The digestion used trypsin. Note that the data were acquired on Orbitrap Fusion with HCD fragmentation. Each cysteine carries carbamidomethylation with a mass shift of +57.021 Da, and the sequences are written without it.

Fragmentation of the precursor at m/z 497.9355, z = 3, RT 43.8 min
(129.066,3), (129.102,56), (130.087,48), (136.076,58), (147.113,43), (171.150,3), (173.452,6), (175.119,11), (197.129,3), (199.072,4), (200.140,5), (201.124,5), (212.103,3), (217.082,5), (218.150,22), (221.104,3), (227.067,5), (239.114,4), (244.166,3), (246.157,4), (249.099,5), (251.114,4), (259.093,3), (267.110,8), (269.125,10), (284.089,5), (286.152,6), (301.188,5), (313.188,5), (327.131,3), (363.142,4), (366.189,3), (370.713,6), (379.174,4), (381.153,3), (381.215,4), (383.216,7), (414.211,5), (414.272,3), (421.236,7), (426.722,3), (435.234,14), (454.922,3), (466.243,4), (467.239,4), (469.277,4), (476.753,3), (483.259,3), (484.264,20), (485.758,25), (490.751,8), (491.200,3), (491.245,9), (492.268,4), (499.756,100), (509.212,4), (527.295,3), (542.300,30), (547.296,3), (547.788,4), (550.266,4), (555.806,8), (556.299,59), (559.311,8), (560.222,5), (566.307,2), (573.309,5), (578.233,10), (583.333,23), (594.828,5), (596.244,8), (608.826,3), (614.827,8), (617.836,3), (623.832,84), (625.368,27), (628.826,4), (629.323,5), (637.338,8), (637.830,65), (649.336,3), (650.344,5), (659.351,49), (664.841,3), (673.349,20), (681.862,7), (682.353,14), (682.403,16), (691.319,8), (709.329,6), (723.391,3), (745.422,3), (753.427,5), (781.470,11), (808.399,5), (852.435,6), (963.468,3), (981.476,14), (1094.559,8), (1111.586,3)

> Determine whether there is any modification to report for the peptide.
Modifications to report: none.

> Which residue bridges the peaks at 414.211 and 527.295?
Gap 113.084: leucine or isoleucine (L/I), residue mass 113.084.

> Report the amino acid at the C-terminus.
Lysine, symbol K.

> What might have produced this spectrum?
ERQLGREELYAK - near certain

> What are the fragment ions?
y1-H2O = 129.102, y1-NH3 = 130.087, imm. Y = 136.076, y1 = 147.113, y2-H2O = 200.140, y2-NH3 = 201.124, y2 = 218.150, internal EE = 259.093, b2-NH3 = 269.125, b2 = 286.152, b6^2 = 370.713, y3 = 381.215, b3 = 414.211, b7-NH3^2 = 426.722, b7^2 = 435.234, y11^3 = 454.922, y8^2 = 483.259, b8-H2O^2 = 490.751, b8-NH3^2 = 491.245, b8^2 = 499.756, b4 = 527.295, b9-H2O^2 = 547.296, b9-NH3^2 = 547.788, b9^2 = 556.299, b5-H2O = 566.307, y10-H2O^2 = 594.828, b10-H2O^2 = 628.826, b10-NH3^2 = 629.323, b10^2 = 637.830, b11-NH3^2 = 664.841, b11^2 = 673.349, b6-NH3 = 723.391, b7-NH3 = 852.435, b8-NH3 = 981.476, b9-NH3 = 1094.559, b9 = 1111.586
Likely also present: EHNQSIVVVTHAR, charge 3, m/z 497.27; its peaks: y1 = 175.119, y2 = 246.157, b2 = 267.110, b3 = 381.153, y3 = 383.216, y4 = 484.264, b4 = 509.212, y5 = 583.333, b5 = 596.244, y6 = 682.403, b6 = 709.329, y7 = 781.470, b7 = 808.399